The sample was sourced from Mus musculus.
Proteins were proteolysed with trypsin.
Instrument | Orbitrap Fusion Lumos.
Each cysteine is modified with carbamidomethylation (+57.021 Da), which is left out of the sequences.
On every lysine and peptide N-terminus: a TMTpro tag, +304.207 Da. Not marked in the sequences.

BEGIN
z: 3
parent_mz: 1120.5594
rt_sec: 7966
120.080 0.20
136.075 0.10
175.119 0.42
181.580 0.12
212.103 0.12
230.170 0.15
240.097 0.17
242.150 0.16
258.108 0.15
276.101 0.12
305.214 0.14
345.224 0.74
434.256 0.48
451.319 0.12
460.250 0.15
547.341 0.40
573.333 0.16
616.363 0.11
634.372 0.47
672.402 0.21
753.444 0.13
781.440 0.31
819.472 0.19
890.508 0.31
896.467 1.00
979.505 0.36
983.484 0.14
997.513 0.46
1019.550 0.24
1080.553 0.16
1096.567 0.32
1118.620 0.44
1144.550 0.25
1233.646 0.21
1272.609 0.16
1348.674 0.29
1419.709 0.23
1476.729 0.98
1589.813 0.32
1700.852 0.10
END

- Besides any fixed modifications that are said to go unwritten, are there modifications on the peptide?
  Yes, it has oxidation on M7.

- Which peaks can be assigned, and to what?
    175.119 y1 +R
  345.224 y3 +AV
  460.250 y4 +D
  573.333 y5 +I
  672.402 y6 +V
  819.472 y7 +F
  890.508 y8 +A
  1019.550 y9 +E
  1118.620 y10 +V
  1233.646 y11 +D
  1348.674 y12 +D
  1419.709 y13 +A
  1476.729 y14 +G
  1589.813 y15 +I
  434.256 b1 +E
  547.341 b2 +I
  634.372 b3 +S
  781.440 b4 +F
  896.467 b5 +D
  997.513 b6 +T
  1144.550 b7 +M[+15.9949]
  1272.609 b8 +Q
  1700.852 y16-17
  616.363 b3-18
  979.505 b6-18
  1080.553 b7-64
  753.444 a4
  240.097 internal QE-18
  242.150 internal LQ
  258.108 internal QE
  276.101 internal M[+15.9949]Q
  120.080 imm F
  305.214 tag ion

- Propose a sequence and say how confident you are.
  EISFDTM[+15.9949]QQELQIGADDVEAFVIDAVR
Estimated probability: 99%

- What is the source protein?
  Eukaryotic translation initiation factor 3 subunit M (Eif3m, Q99JX4), residues 291 to 317.